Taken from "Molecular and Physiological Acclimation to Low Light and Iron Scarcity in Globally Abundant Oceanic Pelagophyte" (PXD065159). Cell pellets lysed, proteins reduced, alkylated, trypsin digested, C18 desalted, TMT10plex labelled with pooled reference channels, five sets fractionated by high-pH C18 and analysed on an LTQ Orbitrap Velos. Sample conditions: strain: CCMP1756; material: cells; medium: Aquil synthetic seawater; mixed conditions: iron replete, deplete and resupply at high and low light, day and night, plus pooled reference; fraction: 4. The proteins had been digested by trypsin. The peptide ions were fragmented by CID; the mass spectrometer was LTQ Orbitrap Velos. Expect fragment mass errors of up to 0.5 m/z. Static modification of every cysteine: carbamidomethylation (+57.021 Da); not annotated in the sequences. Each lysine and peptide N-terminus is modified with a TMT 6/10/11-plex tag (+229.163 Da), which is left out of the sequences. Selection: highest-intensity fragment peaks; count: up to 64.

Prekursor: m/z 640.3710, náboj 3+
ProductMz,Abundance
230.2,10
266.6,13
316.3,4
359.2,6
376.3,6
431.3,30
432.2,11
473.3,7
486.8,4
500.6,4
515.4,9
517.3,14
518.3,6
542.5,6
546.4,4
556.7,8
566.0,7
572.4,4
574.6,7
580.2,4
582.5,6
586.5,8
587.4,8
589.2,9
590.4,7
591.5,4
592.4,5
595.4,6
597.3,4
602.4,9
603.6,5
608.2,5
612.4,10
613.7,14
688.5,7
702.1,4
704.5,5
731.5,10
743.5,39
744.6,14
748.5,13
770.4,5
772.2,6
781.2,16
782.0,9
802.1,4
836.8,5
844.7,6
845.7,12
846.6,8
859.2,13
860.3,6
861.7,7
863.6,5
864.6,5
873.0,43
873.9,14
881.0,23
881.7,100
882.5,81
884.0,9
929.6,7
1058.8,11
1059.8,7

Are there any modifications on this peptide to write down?
Nope.

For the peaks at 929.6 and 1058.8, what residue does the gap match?
Observed 129.2, residue mass 129.0, matched to glutamate (E).

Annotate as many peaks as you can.
| m/z | ion |
|---|---|
| 266.6 | y2++ |
| 359.2 | b1+ |
| 431.3 | y5++ |
| 517.3 | b3+ |
| 518.3 | b3+ isotope |
| 586.5 | b8++ |
| 589.2 | y7++ |
| 602.4 | a4+ |
| 612.4 | b4-H2O+ |
| 702.1 | y9++ |
| 731.5 | y4-NH3+ |
| 743.5 | b5+ |
| 744.6 | b5+ isotope |
| 748.5 | y4+ |
| 781.2 | y11++ |
| 861.7 | y5+ |
| 873.0 | b11++ |
| 929.6 | b6+ |
| 1058.8 | b7+ |
| 1059.8 | b7+ isotope |

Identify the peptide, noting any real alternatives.
EGTLIWELSEKR (prob. 99%)

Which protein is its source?
Mannan endo-1,6-alpha-mannosidase (PECAL_2P09050, A0A8J2SAQ3), residues 233 to 244; the same sequence is also encoded elsewhere (other genes: 1).

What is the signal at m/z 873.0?
m/z: 873.0 | Ion: b11++ | Description: the first 11 residues (EGTLIWELSEK), charge 2+

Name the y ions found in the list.
y2, y4, y5, y7, y9 and y11.

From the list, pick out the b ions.
b1, b3, b5, b6, b7, b8 and b11.